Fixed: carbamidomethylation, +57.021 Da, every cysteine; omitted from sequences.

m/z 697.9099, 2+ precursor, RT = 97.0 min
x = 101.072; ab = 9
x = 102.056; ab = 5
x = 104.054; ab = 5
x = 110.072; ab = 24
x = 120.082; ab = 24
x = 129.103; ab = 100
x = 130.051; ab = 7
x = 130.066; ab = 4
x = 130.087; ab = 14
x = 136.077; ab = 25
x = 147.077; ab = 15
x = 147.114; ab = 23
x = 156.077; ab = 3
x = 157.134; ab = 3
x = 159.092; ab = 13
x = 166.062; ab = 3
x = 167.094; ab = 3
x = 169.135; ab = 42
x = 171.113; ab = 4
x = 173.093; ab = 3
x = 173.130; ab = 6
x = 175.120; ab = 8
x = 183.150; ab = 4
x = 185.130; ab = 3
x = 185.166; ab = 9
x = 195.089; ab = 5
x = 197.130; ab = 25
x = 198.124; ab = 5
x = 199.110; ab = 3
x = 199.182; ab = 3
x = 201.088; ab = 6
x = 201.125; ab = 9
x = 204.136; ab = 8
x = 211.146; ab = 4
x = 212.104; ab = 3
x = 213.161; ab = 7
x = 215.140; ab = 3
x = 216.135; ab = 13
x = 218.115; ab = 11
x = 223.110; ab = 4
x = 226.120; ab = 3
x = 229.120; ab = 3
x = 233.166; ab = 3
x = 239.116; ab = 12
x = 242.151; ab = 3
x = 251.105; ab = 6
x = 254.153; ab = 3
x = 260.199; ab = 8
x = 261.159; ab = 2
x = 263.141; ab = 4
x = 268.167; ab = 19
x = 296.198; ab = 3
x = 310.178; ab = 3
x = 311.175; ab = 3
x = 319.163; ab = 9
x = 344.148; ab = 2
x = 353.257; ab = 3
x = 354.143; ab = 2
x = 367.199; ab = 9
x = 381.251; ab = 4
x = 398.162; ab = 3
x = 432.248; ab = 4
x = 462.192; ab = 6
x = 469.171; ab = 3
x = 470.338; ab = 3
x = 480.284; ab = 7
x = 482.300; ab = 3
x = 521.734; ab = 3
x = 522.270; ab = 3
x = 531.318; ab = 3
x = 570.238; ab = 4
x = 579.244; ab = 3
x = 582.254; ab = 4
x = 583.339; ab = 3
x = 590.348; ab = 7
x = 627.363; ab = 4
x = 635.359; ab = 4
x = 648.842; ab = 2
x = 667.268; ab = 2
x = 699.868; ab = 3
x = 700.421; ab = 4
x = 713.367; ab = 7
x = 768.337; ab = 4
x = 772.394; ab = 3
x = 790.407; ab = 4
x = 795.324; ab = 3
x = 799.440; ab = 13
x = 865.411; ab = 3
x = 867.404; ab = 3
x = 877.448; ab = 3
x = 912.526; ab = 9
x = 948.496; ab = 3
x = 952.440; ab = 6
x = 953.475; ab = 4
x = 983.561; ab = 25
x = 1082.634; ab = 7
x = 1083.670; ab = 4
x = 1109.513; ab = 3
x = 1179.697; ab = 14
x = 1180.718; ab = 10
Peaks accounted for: imm F = 120.082 | y(1)-H2O = 129.103 | y(1)-NH3 = 130.087 | imm Y = 136.077 | y(1) = 147.114 | b(2)-H2O = 198.124 | b(2)-NH3 = 199.110 | b(2) = 216.135 | internal PVA = 268.167 | y(2) = 310.178 | y(3) = 367.199 | internal PVAL = 381.251 | y(4) = 480.284 | internal PVALT = 482.300 | y(11)++ = 590.348 | y(5) = 627.363 | y(7) = 799.440 | y(8) = 912.526 | y(9) = 983.561 | y(10) = 1082.634 | y(11) = 1179.697
Interpretation: SKPVALTAFLGYK
Reliability: 99%
Lower-ranked matches: none
Share of listed intensity explained: 43%; Bond coverage: 10 of 12; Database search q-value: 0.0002; From protein: Large ribosomal subunit protein uL3 (RPL3, Q59LS1); Protein positions: 38-50; Precursor neutral mass: 1393.805 Da

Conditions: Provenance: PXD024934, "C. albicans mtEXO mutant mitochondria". Sample: Candida albicans. Sample conditions: material: isolated mitochondria; extract: FASP trypsin digest. The peptides come from proteins digested with trypsin. Acquisition details: instrument LTQ Orbitrap Elite, fragmentation HCD.